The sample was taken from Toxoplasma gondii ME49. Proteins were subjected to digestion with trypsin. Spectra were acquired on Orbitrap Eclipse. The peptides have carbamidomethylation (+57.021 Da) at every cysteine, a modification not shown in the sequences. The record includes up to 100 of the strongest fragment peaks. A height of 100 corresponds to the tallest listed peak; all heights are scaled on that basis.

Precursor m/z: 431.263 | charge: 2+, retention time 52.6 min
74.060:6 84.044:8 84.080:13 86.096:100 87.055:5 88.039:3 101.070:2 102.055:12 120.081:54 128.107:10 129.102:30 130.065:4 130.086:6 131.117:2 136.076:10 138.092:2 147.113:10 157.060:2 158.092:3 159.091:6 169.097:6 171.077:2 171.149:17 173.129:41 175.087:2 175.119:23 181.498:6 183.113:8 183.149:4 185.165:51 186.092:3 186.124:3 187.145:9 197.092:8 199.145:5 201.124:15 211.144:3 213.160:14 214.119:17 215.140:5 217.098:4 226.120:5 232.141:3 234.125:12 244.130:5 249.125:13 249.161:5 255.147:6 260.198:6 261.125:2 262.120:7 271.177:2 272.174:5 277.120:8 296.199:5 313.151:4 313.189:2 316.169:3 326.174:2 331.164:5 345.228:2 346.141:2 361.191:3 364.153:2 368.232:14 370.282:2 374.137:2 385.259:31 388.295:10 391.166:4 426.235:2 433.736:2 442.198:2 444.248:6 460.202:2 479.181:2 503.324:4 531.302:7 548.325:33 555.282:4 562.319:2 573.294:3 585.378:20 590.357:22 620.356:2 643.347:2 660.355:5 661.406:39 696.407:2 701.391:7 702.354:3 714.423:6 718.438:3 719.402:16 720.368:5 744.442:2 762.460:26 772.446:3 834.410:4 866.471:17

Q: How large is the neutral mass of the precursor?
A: The calculation (m/z − 1.00728) × 2 returns 860.511 Da.

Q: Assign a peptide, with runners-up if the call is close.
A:
- VTLYPLR | almost certain

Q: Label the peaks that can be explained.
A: 175.119 (y1), 385.259 (y3), 548.325 (y4), 661.406 (y5), 762.460 (y6), 201.124 (b2), 158.092 (y1-NH3), 271.177 (y2-NH3), 368.232 (y3-NH3), 531.302 (y4-NH3), 744.442 (y6-H2O), 183.113 (b2-H2O), 296.199 (b3-H2O), 173.129 (a2), 74.060 (imm. T), 86.096 (imm. L/I), 136.076 (imm. Y)

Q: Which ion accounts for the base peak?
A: m/z 86.096 is labelled imm. L/I, which refers to the immonium ion of leucine or isoleucine.